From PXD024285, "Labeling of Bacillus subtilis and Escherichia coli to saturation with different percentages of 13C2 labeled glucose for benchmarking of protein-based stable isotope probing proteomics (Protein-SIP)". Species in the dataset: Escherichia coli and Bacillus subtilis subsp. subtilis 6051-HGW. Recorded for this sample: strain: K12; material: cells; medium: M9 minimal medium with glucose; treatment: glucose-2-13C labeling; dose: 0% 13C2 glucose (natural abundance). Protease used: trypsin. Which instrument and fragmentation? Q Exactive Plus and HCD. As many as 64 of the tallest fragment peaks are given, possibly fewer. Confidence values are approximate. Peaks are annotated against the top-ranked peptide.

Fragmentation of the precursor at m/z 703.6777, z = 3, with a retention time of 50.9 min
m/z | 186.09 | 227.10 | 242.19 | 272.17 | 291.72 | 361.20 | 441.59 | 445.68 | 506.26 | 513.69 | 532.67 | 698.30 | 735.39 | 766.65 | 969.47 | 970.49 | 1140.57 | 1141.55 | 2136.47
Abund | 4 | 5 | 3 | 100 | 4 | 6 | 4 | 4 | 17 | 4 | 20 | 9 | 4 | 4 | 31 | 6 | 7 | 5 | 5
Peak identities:
272.17  y2+
969.47  y8+
242.19  b2+
506.26  b9++
1140.57  b10+
186.09  AN internal
227.10  EP internal
698.30  PEEQVD internal
Plausible peptides: {"KLEQQQANAEPEEQVDPR": "60%"}
Neutral mass: 2108.011 Da